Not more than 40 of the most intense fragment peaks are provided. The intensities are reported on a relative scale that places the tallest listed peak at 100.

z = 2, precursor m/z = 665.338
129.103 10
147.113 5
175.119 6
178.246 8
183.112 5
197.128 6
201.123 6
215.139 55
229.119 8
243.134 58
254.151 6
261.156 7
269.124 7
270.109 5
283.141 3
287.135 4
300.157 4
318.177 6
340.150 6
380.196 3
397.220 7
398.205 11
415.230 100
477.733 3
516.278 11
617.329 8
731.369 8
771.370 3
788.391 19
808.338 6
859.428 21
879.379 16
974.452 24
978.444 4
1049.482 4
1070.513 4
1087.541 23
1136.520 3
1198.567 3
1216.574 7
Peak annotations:
m/z 129.103: y1-H2O
m/z 147.113: y1
m/z 201.123: internal LD-CO
m/z 215.139: a2
m/z 229.119: internal LD
m/z 243.134: b2
m/z 261.156: y2
m/z 269.124: internal PGN
m/z 300.157: y6-H2O^2
m/z 318.177: y3
m/z 397.220: y4-H2O
m/z 398.205: y4-NH3
m/z 415.230: y4
m/z 516.278: y5
m/z 617.329: y6
m/z 731.369: y7
m/z 771.370: y8-NH3
m/z 788.391: y8
m/z 859.428: y9
m/z 974.452: y10
m/z 1070.513: y11-NH3
m/z 1087.541: y11
m/z 1198.567: y12-H2O
m/z 1216.574: y12
Proposed peptide: IELDAGNTTPGNK
Est. probability: 0.99
Molecular formula: C55H92N16O22; Calculated mass: 1328.6572 Da; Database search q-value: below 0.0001

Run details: The sample analysed here came from Moorella thermoacetica ATCC 39073. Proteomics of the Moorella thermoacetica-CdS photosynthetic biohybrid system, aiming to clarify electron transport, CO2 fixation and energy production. Sample conditions: strain: ATCC 39073. Protease used: trypsin. Spectra were recorded on Orbitrap Fusion Lumos using HCD fragmentation.